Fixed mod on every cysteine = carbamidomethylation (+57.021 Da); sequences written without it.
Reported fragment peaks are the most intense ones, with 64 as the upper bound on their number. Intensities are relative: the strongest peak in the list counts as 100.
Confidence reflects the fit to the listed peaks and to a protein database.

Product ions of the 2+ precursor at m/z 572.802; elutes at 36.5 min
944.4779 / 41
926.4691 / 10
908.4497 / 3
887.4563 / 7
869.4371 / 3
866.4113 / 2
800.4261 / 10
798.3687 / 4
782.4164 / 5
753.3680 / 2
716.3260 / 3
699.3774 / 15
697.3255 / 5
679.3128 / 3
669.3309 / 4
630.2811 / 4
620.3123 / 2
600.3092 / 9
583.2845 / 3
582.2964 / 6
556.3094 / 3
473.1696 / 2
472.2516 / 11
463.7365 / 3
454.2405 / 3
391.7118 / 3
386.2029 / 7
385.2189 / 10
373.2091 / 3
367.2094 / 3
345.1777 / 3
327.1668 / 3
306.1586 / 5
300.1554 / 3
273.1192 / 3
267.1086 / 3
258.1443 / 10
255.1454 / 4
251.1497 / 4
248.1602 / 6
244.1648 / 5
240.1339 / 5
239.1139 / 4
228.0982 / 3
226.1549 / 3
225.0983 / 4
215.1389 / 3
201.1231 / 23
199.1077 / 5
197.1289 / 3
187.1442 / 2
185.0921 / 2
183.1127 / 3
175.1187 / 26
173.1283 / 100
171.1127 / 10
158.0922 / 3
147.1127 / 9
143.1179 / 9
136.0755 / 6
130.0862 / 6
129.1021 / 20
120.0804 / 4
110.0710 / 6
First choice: SLGSTVQSHTK (99%)
Chemical formula: C47H81N15O18
Monoisotopic mass: 1143.5884 Da
Matched intensity: 72%
Cleavages seen: 9 of 10
From protein: Guanylate-binding protein 1 (GBP1, P32455)
Organism: Homo sapiens
Observed mass: 1143.589 Da
Stretches of unproven order: S1-L2
Labelled peaks:
a(2) 173.1283
y(9) 944.4779
b(2) 201.1231
y(1)-18 129.1021
y(6) 699.3774
y(4) 472.2516
b(3) 258.1443
int. LG 171.1127
y(7) 800.4261
y(3) 385.2189
y(9)-18 926.4691
y(5) 600.3092
int. LG-28 143.1179
y(1) 147.1127
y(8) 887.4563
imm. H 110.0710
y(5)-18 582.2964
y(1)-17 130.0862
y(2) 248.1602
b(3)-18 240.1339
y(7)-18 782.4164
int. SH 225.0983
int. HT 239.1139
b(2)-18 183.1127
y(3)-18 367.2094
b(4)-18 327.1668
y(4)-18 454.2405
y(5)-17 583.2845
y(7)-18^2+ 391.7118
y(9)-18^2+ 463.7365
b(4) 345.1777

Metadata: The biological material was derived from Homo sapiens. Sample conditions: clinical group: histologically normal; time: adult; material: CD8+ T cells; extract: basic reversed-phase peptide fractionation; method: basic reversed-phase fractionation, LTQ Orbitrap Elite; fraction: 13. Precursors were fragmented using HCD.